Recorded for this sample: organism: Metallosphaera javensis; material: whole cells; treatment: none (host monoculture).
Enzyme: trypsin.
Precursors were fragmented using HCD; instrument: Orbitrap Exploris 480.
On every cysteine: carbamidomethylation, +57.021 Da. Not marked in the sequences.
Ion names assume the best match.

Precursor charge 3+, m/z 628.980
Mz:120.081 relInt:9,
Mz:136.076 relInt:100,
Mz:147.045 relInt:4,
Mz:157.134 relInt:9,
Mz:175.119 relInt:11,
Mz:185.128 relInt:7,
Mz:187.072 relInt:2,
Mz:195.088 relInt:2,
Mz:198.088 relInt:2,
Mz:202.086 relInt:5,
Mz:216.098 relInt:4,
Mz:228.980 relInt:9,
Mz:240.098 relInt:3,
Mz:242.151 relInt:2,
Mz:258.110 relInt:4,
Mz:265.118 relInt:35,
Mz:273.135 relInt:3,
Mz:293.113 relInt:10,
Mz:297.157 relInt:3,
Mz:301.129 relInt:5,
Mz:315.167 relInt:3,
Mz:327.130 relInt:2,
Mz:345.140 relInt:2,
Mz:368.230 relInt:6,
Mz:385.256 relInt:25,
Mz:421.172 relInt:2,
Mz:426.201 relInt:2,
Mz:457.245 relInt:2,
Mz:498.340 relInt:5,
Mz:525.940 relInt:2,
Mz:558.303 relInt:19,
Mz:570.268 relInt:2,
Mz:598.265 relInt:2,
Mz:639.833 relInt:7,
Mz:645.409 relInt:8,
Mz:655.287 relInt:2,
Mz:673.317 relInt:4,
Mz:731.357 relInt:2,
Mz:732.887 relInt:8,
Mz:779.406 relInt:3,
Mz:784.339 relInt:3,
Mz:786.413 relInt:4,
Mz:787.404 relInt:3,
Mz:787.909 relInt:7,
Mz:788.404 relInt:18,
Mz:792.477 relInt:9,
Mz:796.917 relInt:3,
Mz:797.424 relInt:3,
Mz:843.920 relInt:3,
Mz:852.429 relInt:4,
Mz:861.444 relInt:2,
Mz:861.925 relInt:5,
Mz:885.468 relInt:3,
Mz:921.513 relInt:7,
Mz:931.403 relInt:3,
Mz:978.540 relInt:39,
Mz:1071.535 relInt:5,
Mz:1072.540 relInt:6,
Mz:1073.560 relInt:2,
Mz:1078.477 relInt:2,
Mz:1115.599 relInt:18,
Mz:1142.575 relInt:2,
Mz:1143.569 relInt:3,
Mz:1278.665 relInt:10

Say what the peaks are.
m/z 175.119: y1 +R
m/z 385.256: y3 +PL
m/z 498.340: y4 +I
m/z 645.409: y5 +F
m/z 792.477: y6 +F
m/z 921.513: y7 +E
m/z 978.540: y8 +G
m/z 1115.599: y9 +H
m/z 558.303: y9^2
m/z 1278.665: y10 +Y
m/z 639.833: y10^2
m/z 732.887: y12^2 +SV
m/z 796.917: y13^2 +Q
m/z 861.444: y14^2 +E
m/z 293.113: b2 +YE
m/z 421.172: b3 +Q
m/z 368.230: y3-17
m/z 787.909: y13-18^2
m/z 788.404: y13-17^2
m/z 852.429: y14-18^2
m/z 265.118: a2
m/z 187.072: internal-GE
m/z 195.088: internal-HG
m/z 198.088: internal-QS-18
m/z 216.098: internal-QS
m/z 240.098: internal-EQ-18
m/z 258.110: internal-EQ
m/z 273.135: internal-YH-28
m/z 297.157: internal-QSV-18
m/z 301.129: internal-YH
m/z 315.167: internal-QSV
m/z 327.130: internal-EQS-18
m/z 345.140: internal-EQS
m/z 120.081: immonium F
m/z 136.076: immonium Y
m/z 797.424: y13^2 13C

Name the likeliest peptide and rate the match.
YEQSVYHGEFFIPLR [99%]